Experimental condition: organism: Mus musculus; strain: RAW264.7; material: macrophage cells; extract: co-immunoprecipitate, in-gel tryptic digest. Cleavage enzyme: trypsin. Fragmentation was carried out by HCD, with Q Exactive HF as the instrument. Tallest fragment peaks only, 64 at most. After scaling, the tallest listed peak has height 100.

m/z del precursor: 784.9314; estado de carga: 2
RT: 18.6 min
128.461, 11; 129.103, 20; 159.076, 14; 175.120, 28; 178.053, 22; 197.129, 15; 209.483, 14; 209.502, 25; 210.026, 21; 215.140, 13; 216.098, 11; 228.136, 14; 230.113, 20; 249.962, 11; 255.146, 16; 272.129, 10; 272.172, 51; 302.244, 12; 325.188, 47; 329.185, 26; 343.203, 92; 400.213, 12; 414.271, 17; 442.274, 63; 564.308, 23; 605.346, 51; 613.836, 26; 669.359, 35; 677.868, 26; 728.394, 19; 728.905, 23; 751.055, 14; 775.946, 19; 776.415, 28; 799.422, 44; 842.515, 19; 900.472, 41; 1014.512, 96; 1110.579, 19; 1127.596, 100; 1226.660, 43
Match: LTQVLNTH(+57.02)YVAPR (55%)
Measured neutral mass: 1567.848 Da
Labelled peaks: 1127.596 b9; 1014.512 y8; 343.203 b3; 442.274 b4; 272.172 y2; 605.346 y5; 325.188 b3-H2O; 799.422 y6; 1226.660 b10; 900.472 y7; 669.359 y11-NH3 2+; 175.120 y1; 776.415 prec-NH3 2+; 329.185 internal-TQV; 613.836 b10 2+; 677.868 y11 2+; 564.308 b9 2+; 728.905 y12 2+ iso1; 230.113 internal-TQ; 728.394 y12 2+; 1110.579 b9-NH3; 775.946 prec-H2O 2+; 414.271 a4; 255.146 y2-NH3; 197.129 b2-H2O; 228.136 internal-QV; 215.140 b2; 400.213 y6 2+; 216.098 internal-NT